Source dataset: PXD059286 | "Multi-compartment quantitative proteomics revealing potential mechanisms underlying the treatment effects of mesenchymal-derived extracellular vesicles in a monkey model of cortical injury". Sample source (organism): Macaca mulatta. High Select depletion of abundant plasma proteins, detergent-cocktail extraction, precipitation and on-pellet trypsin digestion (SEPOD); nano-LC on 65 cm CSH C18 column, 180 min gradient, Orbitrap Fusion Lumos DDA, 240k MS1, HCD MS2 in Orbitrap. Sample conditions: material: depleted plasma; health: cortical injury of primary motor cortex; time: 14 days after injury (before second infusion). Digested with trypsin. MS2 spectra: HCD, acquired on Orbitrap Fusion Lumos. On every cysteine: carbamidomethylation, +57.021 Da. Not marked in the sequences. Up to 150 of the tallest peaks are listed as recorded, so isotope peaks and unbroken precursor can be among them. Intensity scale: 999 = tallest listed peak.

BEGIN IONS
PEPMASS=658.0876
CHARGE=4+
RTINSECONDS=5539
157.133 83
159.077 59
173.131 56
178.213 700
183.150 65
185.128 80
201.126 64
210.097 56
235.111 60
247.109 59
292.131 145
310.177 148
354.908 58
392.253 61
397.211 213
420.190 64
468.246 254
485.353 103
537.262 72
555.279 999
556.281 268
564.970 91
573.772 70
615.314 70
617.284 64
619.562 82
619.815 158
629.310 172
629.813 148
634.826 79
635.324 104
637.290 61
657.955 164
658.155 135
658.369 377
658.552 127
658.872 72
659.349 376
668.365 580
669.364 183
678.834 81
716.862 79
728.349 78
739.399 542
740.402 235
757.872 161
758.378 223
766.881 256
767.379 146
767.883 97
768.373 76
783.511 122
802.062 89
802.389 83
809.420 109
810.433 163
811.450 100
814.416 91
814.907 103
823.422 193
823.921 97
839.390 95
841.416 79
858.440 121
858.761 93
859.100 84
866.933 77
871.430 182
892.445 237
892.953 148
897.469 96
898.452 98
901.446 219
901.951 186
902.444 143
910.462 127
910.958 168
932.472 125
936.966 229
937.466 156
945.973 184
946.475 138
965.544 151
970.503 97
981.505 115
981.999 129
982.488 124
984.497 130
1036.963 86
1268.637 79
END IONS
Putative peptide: GAYQNNEIKHIYTISSAALSASYK
Probability correct: 99%
Backbone bonds with an ion: 13 of 23 | Neutral mass: 2628.321 Da | Residues the ladder does not order: G1-Y3, N5-I11, Y12-T13, Y23-K24
Peak annotations: 555.28 y5; 668.37 y6; 739.40 y7; 556.28 y5 isotope; 766.88 b13 2+; 468.25 y4; 740.40 y7 isotope; 936.97 b17-H2O 2+; 758.38 b13-H2O 2+ isotope; 901.45 b16-H2O 2+; 397.21 y3; 823.42 b14 2+; 901.95 b16-H2O 2+ isotope; 945.97 b17 2+; 669.36 y6 isotope; 910.96 b16 2+ isotope; 810.43 y8; 757.87 b13-H2O 2+; 937.47 b17-H2O 2+ isotope; 310.18 y2; 767.38 b13 2+ isotope; 292.13 b3; 946.48 b17 2+ isotope; 984.50 y10; 910.46 b16 2+; 635.32 b11 2+ isotope; 814.91 b14-NH3 2+; 767.88 b13 2+ 2nd isotope; 823.92 b14 2+ isotope; 897.47 y9; 814.42 b14-H2O 2+; 157.13 internal AL-CO; 185.13 internal AL; 634.83 b11 2+; 1268.64 b11; 866.93 b15 2+; 537.26 y5-H2O; 201.13 internal IS; 420.19 b4; 235.11 internal AY; 159.08 internal SA